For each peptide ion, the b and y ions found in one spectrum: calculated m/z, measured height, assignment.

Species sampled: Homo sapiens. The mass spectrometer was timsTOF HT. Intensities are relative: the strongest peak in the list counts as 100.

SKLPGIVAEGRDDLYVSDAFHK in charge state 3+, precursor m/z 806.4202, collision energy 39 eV
x:1045.021 | i:100 | label:y19 2+
x:329.218 | i:45 | label:b3
x:1101.563 | i:27 | label:y20 2+
x:502.277 | i:18 | label:y4
x:996.495 | i:12 | label:y18 2+
x:216.134 | i:11 | label:b2
x:911.442 | i:9 | label:y16 2+
x:284.172 | i:8 | label:y2
x:967.984 | i:8 | label:y17 2+
x:861.908 | i:7 | label:y15 2+
x:431.240 | i:7 | label:y3
x:1079.552 | i:6 | label:y9
x:761.868 | i:6 | label:y13 2+
x:803.405 | i:5 | label:y7
x:704.336 | i:5 | label:y6
x:966.468 | i:5 | label:y8
x:726.396 | i:5 | label:b14 2+
x:1067.544 | i:5 | label:b20 2+
x:807.928 | i:4 | label:b15 2+
x:596.377 | i:4 | label:b6
x:448.266 | i:3 | label:b9 2+
x:895.525 | i:3 | label:b9
x:994.010 | i:3 | label:b19 2+
x:483.293 | i:3 | label:b5
x:695.445 | i:3 | label:b7
x:669.854 | i:3 | label:b13 2+
x:826.389 | i:3 | label:y14 2+
x:483.738 | i:3 | label:y8 2+
x:900.978 | i:3 | label:b17 2+
x:612.341 | i:2 | label:b12 2+
x:554.827 | i:2 | label:b11 2+
x:1465.707 | i:2 | label:y12
x:766.482 | i:2 | label:b8
x:1309.606 | i:2 | label:y11
x:1194.579 | i:2 | label:y10
x:857.462 | i:2 | label:b16 2+
x:958.492 | i:2 | label:b18 2+
x:1614.849 | i:2 | label:b15
x:1136.074 | i:1 | label:b21 2+
x:426.271 | i:1 | label:b4
x:617.304 | i:1 | label:y5
x:1165.611 | i:1 | label:y21 2+

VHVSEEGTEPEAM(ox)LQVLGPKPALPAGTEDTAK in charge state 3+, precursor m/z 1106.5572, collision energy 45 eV
x:237.135 | i:100 | label:b2
x:763.346 | i:91 | label:b14 2+
x:698.378 | i:83 | label:y14 2+
x:664.315 | i:83 | label:y6
x:1240.141 | i:71 | label:y24 2+
x:563.267 | i:66 | label:y5
x:721.336 | i:66 | label:y7
x:726.888 | i:61 | label:y15 2+
x:1194.527 | i:61 | label:b11
x:336.203 | i:60 | label:b3
x:552.278 | i:53 | label:b5
x:1383.697 | i:53 | label:y27 2+
x:434.225 | i:49 | label:y4
x:1062.572 | i:49 | label:y21 2+
x:839.389 | i:41 | label:b8
x:1452.769 | i:36 | label:y15
x:968.432 | i:34 | label:b9
x:1175.620 | i:33 | label:y23 2+
x:1319.176 | i:31 | label:y26 2+
x:681.320 | i:28 | label:b6
x:738.342 | i:27 | label:b7
x:1565.853 | i:27 | label:y16

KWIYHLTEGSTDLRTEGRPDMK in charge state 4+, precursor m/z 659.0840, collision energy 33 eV
x:659.333 | i:100 | label:y11 2+
x:421.240 | i:47 | label:b6 2+
x:781.883 | i:47 | label:y14 2+
x:536.285 | i:38 | label:b8 2+
x:953.470 | i:36 | label:y17 2+
x:471.763 | i:33 | label:b7 2+
x:896.928 | i:31 | label:y16 2+
x:601.819 | i:31 | label:y10 2+
x:846.404 | i:28 | label:y15 2+
x:1202.631 | i:26 | label:y10
x:716.349 | i:24 | label:b12 2+
x:591.329 | i:23 | label:b4
x:841.472 | i:23 | label:b6
x:728.388 | i:23 | label:b5
x:1022.000 | i:19 | label:y18 2+
x:278.153 | i:16 | label:y2

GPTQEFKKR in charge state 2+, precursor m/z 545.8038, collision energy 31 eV
x:303.214 | i:100 | label:y2
x:835.478 | i:68 | label:y6
x:578.377 | i:50 | label:y4
x:431.309 | i:48 | label:y3
x:1033.579 | i:46 | label:y8
x:916.489 | i:36 | label:b8
x:936.526 | i:28 | label:y7

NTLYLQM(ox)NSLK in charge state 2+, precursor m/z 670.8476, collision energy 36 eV
x:1012.513 | i:100 | label:y8
x:461.272 | i:44 | label:y4
x:849.450 | i:33 | label:y7
x:1125.597 | i:31 | label:y9
x:492.245 | i:25 | label:b4
x:608.307 | i:25 | label:y5
x:347.229 | i:24 | label:y3
x:733.388 | i:19 | label:b6
x:329.182 | i:19 | label:b3
x:605.329 | i:17 | label:b5
x:736.366 | i:12 | label:y6
x:216.098 | i:10 | label:b2

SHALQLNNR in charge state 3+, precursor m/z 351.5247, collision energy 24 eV
x:296.135 | i:100 | label:b3
x:403.205 | i:65 | label:y3
x:516.289 | i:40 | label:y4
x:289.162 | i:28 | label:y2
x:537.278 | i:22 | label:b5
x:644.347 | i:22 | label:y5
x:409.219 | i:21 | label:b4
x:225.098 | i:9 | label:b2